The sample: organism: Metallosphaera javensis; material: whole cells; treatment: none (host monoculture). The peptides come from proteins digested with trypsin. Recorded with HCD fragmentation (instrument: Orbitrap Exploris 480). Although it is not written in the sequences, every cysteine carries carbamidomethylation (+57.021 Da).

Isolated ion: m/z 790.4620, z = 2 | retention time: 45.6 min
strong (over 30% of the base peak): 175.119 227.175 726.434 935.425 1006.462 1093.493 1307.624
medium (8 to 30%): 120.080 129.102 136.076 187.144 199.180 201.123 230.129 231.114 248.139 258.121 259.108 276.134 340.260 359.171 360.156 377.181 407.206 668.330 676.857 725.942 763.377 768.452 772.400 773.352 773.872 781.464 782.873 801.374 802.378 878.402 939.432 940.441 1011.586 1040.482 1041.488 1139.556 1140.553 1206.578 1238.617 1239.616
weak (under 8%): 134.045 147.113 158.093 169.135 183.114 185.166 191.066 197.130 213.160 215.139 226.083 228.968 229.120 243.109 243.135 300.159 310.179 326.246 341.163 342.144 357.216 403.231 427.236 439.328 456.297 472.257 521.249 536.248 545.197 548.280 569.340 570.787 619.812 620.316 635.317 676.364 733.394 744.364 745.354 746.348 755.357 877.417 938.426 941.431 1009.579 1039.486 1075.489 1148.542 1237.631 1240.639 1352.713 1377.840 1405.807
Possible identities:
- EVALRPEITPSIVR, high, 90%
Modifications: none
Calculated monoisotopic mass: 1578.9093 Da
Share of listed intensity explained: 12%
Bond coverage: 6 of 13
Precursor neutral mass: 1578.909 Da
Order not fixed by the main ion series: L4-R5, P6-T9, P10-V13
Assigned peaks: 158.093 = y1-NH3; 175.119 = y1; 201.123 = a2; 229.120 = b2; 300.159 = b3; 456.297 = y4-H2O; 569.340 = b5; 725.942 = y13²⁺; 781.464 = p-H2O²⁺; 1009.579 = b9; 1011.586 = y9; 1405.807 = b13
Further peaks fit a co-eluting peptide: ILIVVTHGPEDLDR/2 at m/z 788.94, with 227.175 = b2; 340.260 = b3; 403.231 = y3; 439.328 = b4; 801.374 = y7; 1039.486 = y9